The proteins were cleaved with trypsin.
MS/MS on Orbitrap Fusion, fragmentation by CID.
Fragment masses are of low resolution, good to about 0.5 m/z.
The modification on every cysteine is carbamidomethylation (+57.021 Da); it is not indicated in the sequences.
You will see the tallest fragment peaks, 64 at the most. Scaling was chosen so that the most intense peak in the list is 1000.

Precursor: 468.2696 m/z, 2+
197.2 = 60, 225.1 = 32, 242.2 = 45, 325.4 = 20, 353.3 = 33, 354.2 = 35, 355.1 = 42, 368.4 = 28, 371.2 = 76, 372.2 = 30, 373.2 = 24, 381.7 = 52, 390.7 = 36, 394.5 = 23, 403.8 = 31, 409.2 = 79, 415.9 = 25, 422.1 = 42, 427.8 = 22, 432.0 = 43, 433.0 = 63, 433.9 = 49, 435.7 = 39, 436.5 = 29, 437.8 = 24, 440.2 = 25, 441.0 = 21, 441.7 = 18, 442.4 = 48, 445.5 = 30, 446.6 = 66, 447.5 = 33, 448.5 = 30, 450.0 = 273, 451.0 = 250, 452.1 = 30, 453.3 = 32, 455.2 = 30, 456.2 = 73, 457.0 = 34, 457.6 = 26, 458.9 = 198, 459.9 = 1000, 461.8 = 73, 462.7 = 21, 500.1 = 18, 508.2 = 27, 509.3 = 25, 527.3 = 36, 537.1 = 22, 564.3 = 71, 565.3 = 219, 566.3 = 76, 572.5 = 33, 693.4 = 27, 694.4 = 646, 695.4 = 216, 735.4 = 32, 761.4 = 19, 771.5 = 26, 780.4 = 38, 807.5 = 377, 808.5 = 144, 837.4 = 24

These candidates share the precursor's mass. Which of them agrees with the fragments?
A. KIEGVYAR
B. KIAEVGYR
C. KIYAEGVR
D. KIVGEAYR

A.

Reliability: 0.99
Peaks accounted for: b2-NH3 at 225.1 | b2 at 242.2 | b3-H2O at 353.3 | b3-NH3 at 354.2 | b3 at 371.2 | y3 at 409.2 | precursor-H2O 2+ at 458.9 | y4 at 508.2 | b5 at 527.3 | y5 at 565.3 | y5 13C at 566.3 | y6 at 694.4 | y6 13C at 695.4 | b7 at 761.4 | y7 at 807.5 | y7 13C at 808.5